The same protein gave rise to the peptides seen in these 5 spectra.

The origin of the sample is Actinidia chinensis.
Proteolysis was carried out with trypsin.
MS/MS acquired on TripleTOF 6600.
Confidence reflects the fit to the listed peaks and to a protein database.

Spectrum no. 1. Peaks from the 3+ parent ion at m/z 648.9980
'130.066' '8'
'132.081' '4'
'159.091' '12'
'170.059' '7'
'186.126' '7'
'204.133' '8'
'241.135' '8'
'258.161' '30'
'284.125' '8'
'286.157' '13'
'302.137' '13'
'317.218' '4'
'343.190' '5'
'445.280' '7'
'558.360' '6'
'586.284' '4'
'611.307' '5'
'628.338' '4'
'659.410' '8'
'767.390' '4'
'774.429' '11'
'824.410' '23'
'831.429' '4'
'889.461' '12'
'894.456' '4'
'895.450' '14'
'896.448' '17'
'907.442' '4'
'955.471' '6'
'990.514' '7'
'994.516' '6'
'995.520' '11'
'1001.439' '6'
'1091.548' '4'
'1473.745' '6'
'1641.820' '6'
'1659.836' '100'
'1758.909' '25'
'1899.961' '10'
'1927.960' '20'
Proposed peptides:
- WVWRPETTDDTIQLGK	firm, 99%
Peak annotations: 159.091 W immonium; 204.133 y2+; 258.161 a2+; 286.157 b2+; 317.218 y3+; 343.190 internal WR; 445.280 y4+; 558.360 y5+; 586.284 b9++; 611.307 b4-NH3+; 628.338 b4+; 659.410 y6+; 774.429 y7+; 889.461 y8+; 955.471 b7+; 990.514 y9+; 1091.548 y10+; 1473.745 y13+; 1641.820 y14-H2O+; 1659.836 y14+; 1758.909 y15+

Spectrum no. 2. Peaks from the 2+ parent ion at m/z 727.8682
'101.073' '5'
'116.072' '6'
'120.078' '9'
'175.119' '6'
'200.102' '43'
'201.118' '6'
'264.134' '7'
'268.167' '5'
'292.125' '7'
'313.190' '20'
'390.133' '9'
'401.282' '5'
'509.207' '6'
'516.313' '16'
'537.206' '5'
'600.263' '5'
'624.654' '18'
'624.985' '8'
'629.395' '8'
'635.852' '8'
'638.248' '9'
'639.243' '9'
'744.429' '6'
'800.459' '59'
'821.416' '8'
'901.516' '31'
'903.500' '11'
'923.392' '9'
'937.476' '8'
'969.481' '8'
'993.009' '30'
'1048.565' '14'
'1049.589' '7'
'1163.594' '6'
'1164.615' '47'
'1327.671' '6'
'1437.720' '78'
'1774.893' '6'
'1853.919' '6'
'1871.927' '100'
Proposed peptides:
- QYDFTGNLDLIR	firm, 99%
Peak annotations: 101.073 a1+; 120.078 F immonium; 175.119 y1+; 264.134 a2+; 292.125 b2+; 390.133 b3-NH3+; 401.282 y3+; 516.313 y4+; 537.206 b4-NH3+; 629.395 y5+; 638.248 b5-NH3+; 800.459 y7+; 901.516 y8+; 1048.565 y9+; 1163.594 y10+

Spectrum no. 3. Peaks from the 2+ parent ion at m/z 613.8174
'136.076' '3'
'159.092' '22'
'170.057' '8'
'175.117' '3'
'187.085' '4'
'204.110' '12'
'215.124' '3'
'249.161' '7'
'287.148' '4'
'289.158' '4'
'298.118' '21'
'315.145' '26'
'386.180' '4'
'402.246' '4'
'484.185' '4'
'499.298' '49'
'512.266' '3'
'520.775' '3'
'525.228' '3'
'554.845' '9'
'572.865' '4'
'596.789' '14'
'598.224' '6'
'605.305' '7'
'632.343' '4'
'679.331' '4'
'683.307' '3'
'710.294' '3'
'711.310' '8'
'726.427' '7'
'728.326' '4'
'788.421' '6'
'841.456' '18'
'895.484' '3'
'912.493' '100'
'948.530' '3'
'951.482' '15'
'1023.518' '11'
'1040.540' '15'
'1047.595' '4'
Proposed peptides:
- WQADNLPINR	firm, 99%
Peak annotations: 159.092 W immonium; 175.117 y1+; 287.148 a2+; 289.158 y2+; 298.118 b2-NH3+; 315.145 b2+; 386.180 b3+; 402.246 y3+; 484.185 b4-NH3+; 499.298 y4+; 512.266 y9-NH3++; 520.775 y9++; 598.224 b5-NH3+; 605.305 p-NH3++; 711.310 b6-NH3+; 726.427 y6+; 728.326 b6+; 841.456 y7+; 912.493 y8+; 1023.518 y9-NH3+; 1040.540 y9+

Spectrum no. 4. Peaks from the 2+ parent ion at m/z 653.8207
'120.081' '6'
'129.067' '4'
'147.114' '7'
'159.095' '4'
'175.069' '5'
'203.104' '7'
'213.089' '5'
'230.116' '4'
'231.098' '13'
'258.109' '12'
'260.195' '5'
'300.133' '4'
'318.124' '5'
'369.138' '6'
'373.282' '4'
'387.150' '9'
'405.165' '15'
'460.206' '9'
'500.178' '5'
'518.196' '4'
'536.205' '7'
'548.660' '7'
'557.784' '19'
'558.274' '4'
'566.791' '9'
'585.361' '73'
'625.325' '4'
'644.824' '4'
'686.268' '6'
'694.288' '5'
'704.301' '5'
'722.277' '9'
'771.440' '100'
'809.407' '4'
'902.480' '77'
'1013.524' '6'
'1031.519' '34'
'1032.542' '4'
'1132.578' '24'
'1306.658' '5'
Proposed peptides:
- SSTEMWPDLIK	firm, 99%
Peak annotations: 147.114 y1+; 159.095 W immonium; 175.069 b2+; 203.104 internal TE-CO; 213.089 internal PD; 231.098 internal TE; 258.109 b3-H2O+; 260.195 y2+; 373.282 y3+; 387.150 b4-H2O+; 405.165 b4+; 518.196 b5-H2O+; 536.205 b5+; 557.784 y9-H2O++; 558.274 y9-NH3++; 566.791 y9++; 585.361 y5+; 644.824 p-H2O++; 694.288 a6+; 722.277 b6+; 771.440 y6+; 902.480 y7+; 1013.524 y8-H2O+; 1031.519 y8+; 1132.578 y9+

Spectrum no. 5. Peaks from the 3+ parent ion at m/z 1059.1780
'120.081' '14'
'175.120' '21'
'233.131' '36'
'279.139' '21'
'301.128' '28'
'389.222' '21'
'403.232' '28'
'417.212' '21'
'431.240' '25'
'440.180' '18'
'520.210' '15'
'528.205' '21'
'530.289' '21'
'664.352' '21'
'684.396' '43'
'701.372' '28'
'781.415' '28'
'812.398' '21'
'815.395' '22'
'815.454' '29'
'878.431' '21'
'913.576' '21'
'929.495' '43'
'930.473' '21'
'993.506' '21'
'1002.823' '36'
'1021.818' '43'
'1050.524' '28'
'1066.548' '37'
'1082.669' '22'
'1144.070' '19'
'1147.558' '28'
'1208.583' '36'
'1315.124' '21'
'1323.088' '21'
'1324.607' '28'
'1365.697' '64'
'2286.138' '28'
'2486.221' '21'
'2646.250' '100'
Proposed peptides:
- IGPYVC(cam)AEWNYGGFPVWLHNMPGIELR	firm, 99%
Peak annotations: 120.081 F immonium; 175.120 y1+; 301.128 internal WN; 417.212 internal GPYV; 530.289 b5+; 684.396 y6+; 781.415 y13++; 815.454 y7+; 929.495 y8+; 993.506 y17++; 1050.524 y18++; 1066.548 y9+; 1315.124 y22-NH3++; 1365.697 y11+; 2286.138 y19+; 2486.221 y21+; 2646.250 b23+

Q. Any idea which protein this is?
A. Beta-galactosidase (CEY00_Acc12936, A0A2R6QUL1).

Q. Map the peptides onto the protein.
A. SSTEMWPDLIK (50-60), QYDFTGNLDLIR (85-96), IGPYVCAEWNYGGFPVWLHNMPGIELR (112-138), WVWRPETTDDTIQLGK (436-451), WQADNLPINR (609-618).

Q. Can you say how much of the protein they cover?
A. 9% coverage, from 76 of 823 residues.